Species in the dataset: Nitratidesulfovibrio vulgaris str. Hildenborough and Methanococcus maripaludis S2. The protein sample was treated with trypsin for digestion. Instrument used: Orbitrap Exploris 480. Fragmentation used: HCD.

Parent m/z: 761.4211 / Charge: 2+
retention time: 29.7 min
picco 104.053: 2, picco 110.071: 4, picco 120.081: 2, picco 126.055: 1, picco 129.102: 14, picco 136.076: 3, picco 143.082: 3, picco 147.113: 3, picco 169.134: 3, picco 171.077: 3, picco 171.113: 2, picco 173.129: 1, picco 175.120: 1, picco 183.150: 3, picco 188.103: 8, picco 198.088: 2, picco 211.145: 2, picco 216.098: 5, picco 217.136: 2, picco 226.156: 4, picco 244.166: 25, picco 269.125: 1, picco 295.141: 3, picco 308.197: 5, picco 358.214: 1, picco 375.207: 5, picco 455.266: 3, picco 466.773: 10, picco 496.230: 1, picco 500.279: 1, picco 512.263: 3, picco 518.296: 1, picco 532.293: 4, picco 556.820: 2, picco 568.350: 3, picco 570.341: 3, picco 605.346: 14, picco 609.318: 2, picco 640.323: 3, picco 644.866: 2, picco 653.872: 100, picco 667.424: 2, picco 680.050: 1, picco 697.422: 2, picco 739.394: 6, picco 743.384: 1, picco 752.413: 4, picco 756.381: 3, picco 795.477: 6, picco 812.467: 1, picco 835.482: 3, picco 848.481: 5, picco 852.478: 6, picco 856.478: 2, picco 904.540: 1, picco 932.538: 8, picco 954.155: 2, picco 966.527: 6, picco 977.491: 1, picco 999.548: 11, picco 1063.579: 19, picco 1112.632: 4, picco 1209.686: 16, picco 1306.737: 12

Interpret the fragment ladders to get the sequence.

The precursor ion (m/z 761.4211, charge 2+) has a neutral mass of 1520.828 Da.

y ions: C-terminus first, starting mass water plus a proton (19.018):
y1 147.113: +128.095 = K
y2 244.166: +97.053 = P
y3 375.207: +131.041 = M
y4 512.263: +137.056 = H
y5 640.323: +128.060 = Q
y6 739.394: +99.071 = V
y7 852.478: +113.084 = L/I
y8 999.548: +147.070 = F
y9 1112.632: +113.084 = L/I
y10 1209.686: +97.054 = P
y11 1306.737: +97.051 = P
What is left from the last y ion to MH+: 215.10 = tentatively N + T, or Q + S, order unknown

These singly charged ions give only part of the sequence: <215.10>PPLFLVQHMPK. I and L are not distinguished.

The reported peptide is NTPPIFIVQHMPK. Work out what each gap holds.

- NT: calculated 215.091, observed 215.10
Calculated mass 1520.817 Da; observed 1520.828 Da.

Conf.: 99%
Fragment matches: immonium M at 104.053, immonium H at 110.071, immonium F at 120.081, y1-H2O at 129.102, y1 at 147.113, PI-CO internal at 183.150, a2 at 188.103, b2-H2O at 198.088, PI internal at 211.145, b2 at 216.098, y2-H2O at 226.156, y2 at 244.166, b3-H2O at 295.141, PPI internal at 308.197, PIF internal at 358.214, y3 at 375.207, PPIF internal at 455.266, y8++ at 500.279, y4 at 512.263, y9++ at 556.820, PPIFI internal at 568.350, y10++ at 605.346, y5 at 640.323, y11++ at 653.872, PPIFIV internal at 667.424, y6 at 739.394, precursor-H2O++ at 752.413, y7 at 852.478, y8 at 999.548, y9 at 1112.632, y10 at 1209.686, y11 at 1306.737